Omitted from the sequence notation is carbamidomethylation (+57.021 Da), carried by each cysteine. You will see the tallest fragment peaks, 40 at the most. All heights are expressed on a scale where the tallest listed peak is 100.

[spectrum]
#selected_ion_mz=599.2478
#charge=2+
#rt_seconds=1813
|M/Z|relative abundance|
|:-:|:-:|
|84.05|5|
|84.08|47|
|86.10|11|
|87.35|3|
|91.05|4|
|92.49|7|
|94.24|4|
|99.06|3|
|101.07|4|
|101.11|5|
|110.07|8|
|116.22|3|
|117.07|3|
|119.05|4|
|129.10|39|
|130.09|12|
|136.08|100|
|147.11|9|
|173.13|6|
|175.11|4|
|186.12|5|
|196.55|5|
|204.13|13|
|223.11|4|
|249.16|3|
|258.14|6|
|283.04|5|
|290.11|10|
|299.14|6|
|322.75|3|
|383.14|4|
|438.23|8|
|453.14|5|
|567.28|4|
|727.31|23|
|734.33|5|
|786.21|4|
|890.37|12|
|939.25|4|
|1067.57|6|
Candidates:
1. GSYYCEYQK, 99%
PTMs: only the fixed ones; Formula: C53H72N12O18S; Precursor mass error: +0.2 ppm; Matched intensity: 70%; Backbone bonds with an ion: 5 of 8; Order taken from the database: G1-Y3, Y7-Q8
Fragment matches: 147.11 (y1), 438.23 (y3), 567.28 (y4), 727.31 (y5), 890.37 (y6), 129.10 (y1-H2O), 130.09 (y1-NH3), 258.14 (y2-NH3), 290.11 (b3-H2O), 117.07 (a2), 453.14 (YCE internal), 84.05 (imm. E-H2O), 84.08 (imm. K-NH3), 101.07 (imm. Q), 101.11 (imm. K), 136.08 (imm. Y)

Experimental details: Source species: Sparus aurata. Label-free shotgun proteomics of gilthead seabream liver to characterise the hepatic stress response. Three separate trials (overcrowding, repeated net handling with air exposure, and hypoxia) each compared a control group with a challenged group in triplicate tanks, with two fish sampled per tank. Sample conditions: material: liver; trial: net handling; time: 45 days. Cleavage enzyme: trypsin. Which instrument? Q Exactive.